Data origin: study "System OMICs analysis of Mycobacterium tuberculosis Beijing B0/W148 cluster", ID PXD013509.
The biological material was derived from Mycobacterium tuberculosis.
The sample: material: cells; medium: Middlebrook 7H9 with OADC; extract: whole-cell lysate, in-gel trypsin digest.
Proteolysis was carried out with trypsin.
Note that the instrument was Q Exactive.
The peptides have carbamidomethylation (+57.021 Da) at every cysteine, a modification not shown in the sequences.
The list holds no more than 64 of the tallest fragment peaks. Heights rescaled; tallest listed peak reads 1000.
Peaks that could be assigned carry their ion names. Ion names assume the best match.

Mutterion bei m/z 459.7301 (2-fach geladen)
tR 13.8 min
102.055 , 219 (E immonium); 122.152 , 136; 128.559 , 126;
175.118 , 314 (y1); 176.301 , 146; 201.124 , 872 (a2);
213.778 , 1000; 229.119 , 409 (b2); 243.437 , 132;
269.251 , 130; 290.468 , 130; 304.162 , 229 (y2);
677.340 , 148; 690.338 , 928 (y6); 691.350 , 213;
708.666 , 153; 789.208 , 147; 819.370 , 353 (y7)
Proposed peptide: VEGSIEER
Confidence: confident
Modifications: none | Elemental formula: C37H63N11O16 | Backbone bonds with an ion: 4 of 7 | From protein: Polyketide synthase Pks13 (pks13, I6X8D2) | Measured neutral mass: 917.446 Da